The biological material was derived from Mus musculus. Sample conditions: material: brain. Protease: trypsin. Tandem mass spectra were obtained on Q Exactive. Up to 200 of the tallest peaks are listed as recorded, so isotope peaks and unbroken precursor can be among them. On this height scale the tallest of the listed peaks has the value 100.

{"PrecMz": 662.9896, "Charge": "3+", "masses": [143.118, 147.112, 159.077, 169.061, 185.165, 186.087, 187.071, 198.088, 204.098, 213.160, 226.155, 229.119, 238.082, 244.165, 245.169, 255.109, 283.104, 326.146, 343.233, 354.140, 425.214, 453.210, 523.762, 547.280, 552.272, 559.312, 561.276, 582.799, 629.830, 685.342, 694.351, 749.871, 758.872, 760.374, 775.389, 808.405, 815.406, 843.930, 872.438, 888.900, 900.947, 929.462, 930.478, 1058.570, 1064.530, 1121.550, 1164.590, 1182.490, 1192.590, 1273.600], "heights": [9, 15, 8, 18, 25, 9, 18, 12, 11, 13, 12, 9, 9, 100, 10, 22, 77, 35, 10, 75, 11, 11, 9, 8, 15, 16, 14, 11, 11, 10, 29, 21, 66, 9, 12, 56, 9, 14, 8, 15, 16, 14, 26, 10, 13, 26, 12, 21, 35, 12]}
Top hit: EGGGAVEEEAKEEISEVPK (99%)
Modified residues: none
Formula: C83H135N21O35
Theoretical neutral mass: 1985.9429 Da
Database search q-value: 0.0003
Protein match: SWI/SNF complex subunit SMARCC2 (Smarcc2, Q6PDG5)
Organism: Mus musculus
Precursor neutral mass: 1985.947 Da
Order not fixed by the main ion series: E9-A10, E12-I14, S15-E16
Matched peaks:
147.112 → y1
159.077 → a2
169.061 → b2-H2O
186.087 → internal GGA
187.071 → b2
226.155 → y2-H2O
229.119 → internal VE
244.165 → y2
245.169 → y2 M+1
283.104 → b4-H2O
343.233 → y3
354.140 → b5-H2O
453.210 → b6-H2O
559.312 → y5
629.830 → y11++
685.342 → y12-H2O++
694.351 → y12++
749.871 → y13-H2O++
758.872 → y13++
808.405 → y14++
843.930 → y15++
872.438 → y16++
900.947 → y17++
929.462 → y18++
930.478 → y8
1058.570 → y9